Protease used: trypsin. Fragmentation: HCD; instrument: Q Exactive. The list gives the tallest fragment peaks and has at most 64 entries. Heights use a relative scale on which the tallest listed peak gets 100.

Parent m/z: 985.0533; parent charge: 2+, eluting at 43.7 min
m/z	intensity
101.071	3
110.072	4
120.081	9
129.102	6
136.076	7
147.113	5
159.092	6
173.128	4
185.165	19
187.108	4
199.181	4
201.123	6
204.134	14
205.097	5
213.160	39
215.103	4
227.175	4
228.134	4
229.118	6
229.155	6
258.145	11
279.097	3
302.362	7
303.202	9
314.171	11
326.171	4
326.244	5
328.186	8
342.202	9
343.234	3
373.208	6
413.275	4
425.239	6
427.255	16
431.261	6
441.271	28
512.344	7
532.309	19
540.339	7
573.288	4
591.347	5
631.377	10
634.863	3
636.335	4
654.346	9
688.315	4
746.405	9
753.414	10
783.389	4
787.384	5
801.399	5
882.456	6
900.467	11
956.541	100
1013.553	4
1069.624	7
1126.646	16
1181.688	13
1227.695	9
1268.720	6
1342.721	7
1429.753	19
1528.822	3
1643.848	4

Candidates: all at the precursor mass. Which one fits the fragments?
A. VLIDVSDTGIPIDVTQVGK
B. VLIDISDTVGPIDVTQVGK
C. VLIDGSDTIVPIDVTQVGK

Choose A, VLIDVSDTGIPIDVTQVGK.

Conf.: high, 90%
Peak annotations: y1+ 147.113; y2+ 204.134; y3+ 303.202; y4+ 431.261; y5+ 532.309; y6+ 631.377; y7+ 746.405; y9+ 956.541; y10+ 1069.624; y11+ 1126.646; y12+ 1227.695; y13+ 1342.721; y14+ 1429.753; y15+ 1528.822; y16+ 1643.848; b2+ 213.160; b3+ 326.244; b4+ 441.271; b5+ 540.339; b9+ 900.467; b10+ 1013.553; y1-H2O+ 129.102; y2-NH3+ 187.108; b9-H2O+ 882.456; a2+ 185.165; a4+ 413.275; a5+ 512.344; int. VT-CO 173.128; int. LI-CO 199.181; int. VT 201.123; int. DV 215.103; int. LI 227.175; int. QV 228.134; int. ID 229.118; int. PID 326.171; int. IDV 328.186; int. LID 342.202; int. PIDV 425.239; int. PIDVTQ 654.346; imm(Q) 101.071